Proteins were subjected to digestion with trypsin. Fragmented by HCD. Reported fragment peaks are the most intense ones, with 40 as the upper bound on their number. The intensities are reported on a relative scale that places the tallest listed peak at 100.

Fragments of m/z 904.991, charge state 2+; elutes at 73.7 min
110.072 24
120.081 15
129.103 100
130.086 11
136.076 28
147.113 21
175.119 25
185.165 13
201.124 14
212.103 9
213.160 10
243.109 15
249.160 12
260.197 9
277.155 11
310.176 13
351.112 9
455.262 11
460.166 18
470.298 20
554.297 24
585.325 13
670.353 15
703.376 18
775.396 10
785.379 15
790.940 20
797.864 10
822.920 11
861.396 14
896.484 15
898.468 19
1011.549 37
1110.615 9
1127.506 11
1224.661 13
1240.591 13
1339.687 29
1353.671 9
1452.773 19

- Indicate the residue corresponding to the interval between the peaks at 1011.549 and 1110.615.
  The spacing of 99.066 matches valine (V), whose residue mass is 99.068.

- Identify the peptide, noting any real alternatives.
  DLKLDNVLLDSEGHIK
Estimated probability: 99%

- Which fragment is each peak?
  [(110.072, "imm. H"), (129.103, "y1-H2O"), (130.086, "y1-NH3"), (147.113, "y1"), (185.165, "VL-CO internal"), (201.124, "a2"), (213.160, "VL internal"), (260.197, "y2"), (470.298, "b4"), (585.325, "b5"), (670.353, "y6"), (775.396, "b14²⁺"), (785.379, "y7"), (790.940, "y14²⁺"), (896.484, "parent-NH3²⁺"), (898.468, "y8"), (1011.549, "y9"), (1110.615, "y10"), (1224.661, "y11"), (1339.687, "y12"), (1452.773, "y13")]

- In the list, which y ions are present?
  y1, y2, y6, y7, y8, y9, y10, y11, y12, y13 and y14.

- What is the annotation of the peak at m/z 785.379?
  The ion at m/z 785.379 is y7, corresponding to the last 7 residues (DSEGHIK), charge 1+.

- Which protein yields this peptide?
  Protein kinase C iota type (PRKCI, P41743), residues 378 to 393.

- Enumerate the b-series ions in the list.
  b4, b5 and b14.